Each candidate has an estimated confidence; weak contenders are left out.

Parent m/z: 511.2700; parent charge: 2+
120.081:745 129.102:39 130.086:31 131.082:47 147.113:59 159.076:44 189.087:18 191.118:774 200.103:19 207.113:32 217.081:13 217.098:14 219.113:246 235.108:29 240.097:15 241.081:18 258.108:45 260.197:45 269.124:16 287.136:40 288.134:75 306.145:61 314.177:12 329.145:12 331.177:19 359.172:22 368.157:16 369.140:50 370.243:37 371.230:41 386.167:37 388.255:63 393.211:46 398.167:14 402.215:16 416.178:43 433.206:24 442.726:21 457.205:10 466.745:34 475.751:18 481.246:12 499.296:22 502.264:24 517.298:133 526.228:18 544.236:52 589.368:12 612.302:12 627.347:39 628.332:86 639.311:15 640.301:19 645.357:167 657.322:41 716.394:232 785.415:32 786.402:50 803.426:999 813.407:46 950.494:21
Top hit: AFSAQEQLK [99%]
Modifications: none
Formula: C45H72N12O15
Error: +1.4 ppm
Intensity explained: 91%
Order not fixed by the main ion series: none
Annotation:
- y7, 803.426
- a2, 191.118
- imm(F), 120.081
- b2, 219.113
- y6, 716.394
- y5, 645.357
- y4, 517.298
- y5-17, 628.332
- b3-18, 288.134
- y3, 388.255
- b3, 306.145
- y1, 147.113
- y7-17, 786.402
- int SA-28, 131.082
- y7-18^2+, 393.211
- int QE, 258.108
- y2, 260.197
- int SA, 159.076
- int SAQE, 416.178
- y3-17, 371.230
- int SAQ, 287.136
- y5-18, 627.347
- y1-18, 129.102
- int QEQ, 386.167
- y3-18, 370.243
- y8-18^2+, 466.745
- int FS-28, 207.113
- y7-18, 785.415
- y1-17, 130.086
- int FS, 235.108
- prec-18^2+, 502.264
- b4-18, 359.172
- y8, 950.494
- int AQ, 200.103
- y8^2+, 475.751
- int SAQ-18, 269.124
- int QEQ-18, 368.157
- y7^2+, 402.215
- int QE-18, 240.097
- int FS-18, 217.098
- int AQE, 329.145
- y5-18^2+, 314.177
- int AQEQ, 457.205

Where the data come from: Sample source (organism): Homo sapiens. The proteins underwent trypsin digestion. Fragmentation used: HCD.